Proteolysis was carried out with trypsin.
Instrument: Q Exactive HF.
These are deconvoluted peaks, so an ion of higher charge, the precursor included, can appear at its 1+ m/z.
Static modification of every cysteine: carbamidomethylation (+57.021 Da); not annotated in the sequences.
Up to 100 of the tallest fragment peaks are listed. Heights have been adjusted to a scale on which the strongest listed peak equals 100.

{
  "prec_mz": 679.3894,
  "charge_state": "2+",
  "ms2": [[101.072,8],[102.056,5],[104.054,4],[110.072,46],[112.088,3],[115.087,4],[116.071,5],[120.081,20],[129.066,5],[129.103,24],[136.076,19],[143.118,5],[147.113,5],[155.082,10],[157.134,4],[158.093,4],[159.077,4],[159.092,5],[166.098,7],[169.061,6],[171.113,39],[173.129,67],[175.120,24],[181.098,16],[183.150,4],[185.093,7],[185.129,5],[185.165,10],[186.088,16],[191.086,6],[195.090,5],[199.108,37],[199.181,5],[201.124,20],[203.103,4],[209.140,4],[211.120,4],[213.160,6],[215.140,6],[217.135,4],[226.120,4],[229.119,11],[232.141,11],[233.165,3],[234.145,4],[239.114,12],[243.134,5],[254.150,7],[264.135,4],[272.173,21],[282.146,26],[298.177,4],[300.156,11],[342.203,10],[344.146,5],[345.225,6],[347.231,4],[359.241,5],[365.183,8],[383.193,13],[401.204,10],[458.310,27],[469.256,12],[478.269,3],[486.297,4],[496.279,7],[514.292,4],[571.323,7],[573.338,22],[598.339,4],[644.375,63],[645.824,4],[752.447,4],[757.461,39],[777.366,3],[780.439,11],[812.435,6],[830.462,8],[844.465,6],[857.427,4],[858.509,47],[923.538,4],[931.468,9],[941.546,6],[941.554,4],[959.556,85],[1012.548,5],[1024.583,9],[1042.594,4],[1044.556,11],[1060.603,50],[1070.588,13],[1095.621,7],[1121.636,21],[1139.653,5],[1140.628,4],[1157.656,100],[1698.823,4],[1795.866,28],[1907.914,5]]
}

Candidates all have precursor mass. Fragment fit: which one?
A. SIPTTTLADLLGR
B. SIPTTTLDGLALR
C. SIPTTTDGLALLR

A, i.e. SIPTTTLADLLGR.

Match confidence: 99%
Identified fragments: 112.088 [imm. R-NH3]; 143.118 [internal LG-CO]; 157.134 [internal LA-CO]; 158.093 [y(1)-NH3+]; 171.113 [internal LG]; 173.129 [a(2)+]; 175.120 [y(1)+]; 181.098 [internal PT-H2O]; 185.093 [internal TT-H2O]; 185.129 [internal LA]; 199.108 [internal PT]; 201.124 [b(2)+]; 203.103 [internal TT]; 215.140 [internal TL]; 229.119 [internal DL]; 232.141 [y(2)+]; 282.146 [internal PTT-H2O]; 298.177 [b(3)+]; 300.156 [internal PTT]; 342.203 [internal DLL]; 345.225 [y(3)+]; 401.204 [internal PTTT]; 458.310 [y(4)+]; 514.292 [internal PTTTL]; 573.338 [y(5)+]; 644.375 [y(6)+]; 757.461 [y(7)+]; 858.509 [y(8)+]; 941.546 [y(9)-H2O+]; 959.556 [y(9)+]; 1042.594 [y(10)-H2O+]; 1060.603 [y(10)+]; 1139.653 [y(11)-H2O+]; 1140.628 [y(11)-NH3+]; 1157.656 [y(11)+]